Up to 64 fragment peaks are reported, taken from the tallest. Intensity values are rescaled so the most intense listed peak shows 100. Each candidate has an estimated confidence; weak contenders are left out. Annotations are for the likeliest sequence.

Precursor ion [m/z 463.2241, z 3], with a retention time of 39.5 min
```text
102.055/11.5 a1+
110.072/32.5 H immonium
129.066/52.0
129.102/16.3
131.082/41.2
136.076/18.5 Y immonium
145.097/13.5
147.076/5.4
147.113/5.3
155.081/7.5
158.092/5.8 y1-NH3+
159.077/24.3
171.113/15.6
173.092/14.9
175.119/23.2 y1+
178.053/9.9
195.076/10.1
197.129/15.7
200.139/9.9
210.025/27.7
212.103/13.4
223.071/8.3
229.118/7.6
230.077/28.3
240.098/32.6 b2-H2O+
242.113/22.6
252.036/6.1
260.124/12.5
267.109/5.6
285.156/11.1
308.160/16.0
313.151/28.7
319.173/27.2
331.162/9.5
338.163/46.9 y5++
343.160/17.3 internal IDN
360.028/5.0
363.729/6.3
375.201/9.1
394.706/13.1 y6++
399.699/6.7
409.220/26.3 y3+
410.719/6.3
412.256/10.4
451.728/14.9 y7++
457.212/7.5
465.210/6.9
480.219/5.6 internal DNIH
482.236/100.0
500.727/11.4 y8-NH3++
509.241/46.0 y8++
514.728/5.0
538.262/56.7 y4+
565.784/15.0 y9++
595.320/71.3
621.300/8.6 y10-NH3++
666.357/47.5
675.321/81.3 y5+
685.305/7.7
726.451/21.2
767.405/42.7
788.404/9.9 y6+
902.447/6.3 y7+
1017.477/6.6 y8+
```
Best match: EQIDNIHEAYR (prob. 99%)
Calculated monoisotopic mass: 1386.6528 Da | Precursor mass error: -1.7 ppm | Intensity explained: 37% | Taxon: Segatella baroniae | Order not fixed by the main ion series: E1-Q2, A9-Y10

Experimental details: Material from Segatella baroniae B14 was analysed. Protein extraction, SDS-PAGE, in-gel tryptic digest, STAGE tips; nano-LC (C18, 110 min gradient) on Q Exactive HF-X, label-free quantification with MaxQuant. Sample details: strain: B14; material: cells; medium: M2-B. The proteins had been digested by trypsin. Which fragmentation method? HCD.